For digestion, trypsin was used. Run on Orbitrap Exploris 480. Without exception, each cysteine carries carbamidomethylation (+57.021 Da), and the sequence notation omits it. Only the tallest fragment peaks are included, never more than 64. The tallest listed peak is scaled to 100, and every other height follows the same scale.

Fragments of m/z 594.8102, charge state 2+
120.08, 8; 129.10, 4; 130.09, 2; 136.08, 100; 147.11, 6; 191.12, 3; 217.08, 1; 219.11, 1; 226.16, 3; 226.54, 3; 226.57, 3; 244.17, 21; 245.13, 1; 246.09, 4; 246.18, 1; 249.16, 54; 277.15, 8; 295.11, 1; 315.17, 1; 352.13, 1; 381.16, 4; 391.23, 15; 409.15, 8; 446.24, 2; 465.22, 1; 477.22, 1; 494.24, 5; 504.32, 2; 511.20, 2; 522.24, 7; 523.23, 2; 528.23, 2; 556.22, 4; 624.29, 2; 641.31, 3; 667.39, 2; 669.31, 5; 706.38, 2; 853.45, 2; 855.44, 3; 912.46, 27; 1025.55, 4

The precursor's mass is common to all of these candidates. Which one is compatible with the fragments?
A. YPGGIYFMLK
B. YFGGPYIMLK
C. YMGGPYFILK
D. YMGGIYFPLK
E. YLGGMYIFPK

Answer: E
Matched b and y fragment ions: 3 for A, 6 for B, 5 for C, 8 for D and 10 for E.

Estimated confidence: 99%
Ions assigned: F immonium (120.08), y1-H2O (129.10), y1-NH3 (130.09), Y immonium (136.08), y1 (147.11), y2-H2O (226.16), y2 (244.17), FP internal (245.13), GGM internal (246.09), a2 (249.16), b2 (277.15), MY internal (295.11), GMY internal (352.13), y3 (391.23), GGMY internal (409.15), GMYI internal (465.22), a5 (494.24), y4 (504.32), b5 (522.24), y5 (667.39), y7 (855.44), y8 (912.46), y9 (1025.55)